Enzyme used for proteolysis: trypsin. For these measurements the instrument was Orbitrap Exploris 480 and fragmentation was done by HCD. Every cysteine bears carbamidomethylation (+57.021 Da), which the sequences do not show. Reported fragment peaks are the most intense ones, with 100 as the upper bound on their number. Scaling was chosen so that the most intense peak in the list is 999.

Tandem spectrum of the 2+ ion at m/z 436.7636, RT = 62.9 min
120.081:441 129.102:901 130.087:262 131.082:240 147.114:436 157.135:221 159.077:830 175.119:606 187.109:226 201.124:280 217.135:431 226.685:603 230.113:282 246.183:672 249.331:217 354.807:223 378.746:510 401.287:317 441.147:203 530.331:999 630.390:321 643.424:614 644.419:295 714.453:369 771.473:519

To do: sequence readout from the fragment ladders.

Precursor m/z 436.7636, charge 2+, neutral mass 871.513 Da.

y series | from C-terminus | start H2O + H+ (19.018):
y1 175.119: +156.101 = R
y3 401.287: +226.168 = perhaps L/I + L/I
y4 530.331: +129.044 = E
y5 643.424: +113.093 = L/I
y6 714.453: +71.029 = A
y7 771.473: +57.020 = G
Delta mass, final y ion to intact peptide (MH+): 101.05 = T

b-ion ladder, read starting at the N-terminus, from a single proton (1.007):
b2 159.077: +158.070 = a gap, perhaps A + S, or G + T
b3 230.113: +71.036 = A

That gives TGALE(226.168 Da)R; these steps do not settle the rest. Leu and Ile weigh the same, so both are written L.

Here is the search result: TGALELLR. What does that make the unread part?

226.168: LL, 226.168 by calculation
Whole peptide: calculated 871.513 Da, measured 871.513.

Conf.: 0.99
Peak assignments: y1 (175.119), y3 (401.287), y4 (530.331), y5 (643.424), y6 (714.453), y7 (771.473), b2 (159.077), b3 (230.113), a2 (131.082)